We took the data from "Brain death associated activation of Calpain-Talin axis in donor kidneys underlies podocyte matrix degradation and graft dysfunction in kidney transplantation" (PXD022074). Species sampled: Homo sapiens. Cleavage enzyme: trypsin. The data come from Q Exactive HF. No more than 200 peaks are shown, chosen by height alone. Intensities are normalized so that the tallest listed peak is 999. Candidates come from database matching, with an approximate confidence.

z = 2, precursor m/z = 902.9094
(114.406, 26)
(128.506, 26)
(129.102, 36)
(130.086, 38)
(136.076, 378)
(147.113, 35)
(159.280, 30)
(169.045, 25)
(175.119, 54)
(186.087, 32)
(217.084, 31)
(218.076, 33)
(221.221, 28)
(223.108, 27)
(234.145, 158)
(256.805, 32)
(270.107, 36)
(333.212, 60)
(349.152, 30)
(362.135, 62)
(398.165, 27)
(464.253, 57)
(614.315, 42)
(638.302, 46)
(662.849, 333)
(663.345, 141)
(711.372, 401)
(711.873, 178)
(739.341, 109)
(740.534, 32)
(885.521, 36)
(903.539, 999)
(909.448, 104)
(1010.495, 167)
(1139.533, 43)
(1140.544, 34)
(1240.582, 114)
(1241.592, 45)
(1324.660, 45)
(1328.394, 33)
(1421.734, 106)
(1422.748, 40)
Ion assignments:
  147.113 y1
  234.145 y2
  333.212 y3
  464.253 y4
  638.302 y5
  739.341 y6
  909.448 y8
  1010.495 y9
  1139.533 y10
  1240.582 y11
  217.084 b2
  129.102 y1-H2O
  130.086 y1-NH3
  362.135 b3-H2O
  186.087 internal-GQ
  349.152 internal-YGQ
  136.076 imm(Y)
  1140.544 y10 isotope
  1241.592 y11 isotope
Peptide candidates:
  ESYGQTETGLTC[+71.0371]MVSK - 0.90
Modified residues: propionamide on C12 | Chemical formula: C74H121N19O29S2 | Explained intensity: 37% | Cleavages seen: 11 of 15 | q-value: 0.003 | Protein match: Acyl-coenzyme A synthetase ACSM2A, mitochondrial (ACSM2A, Q08AH3) | Precursor neutral mass: 1803.804 Da | Residues whose order the peaks leave open: E1-S2, Y3-Q5, G9-L10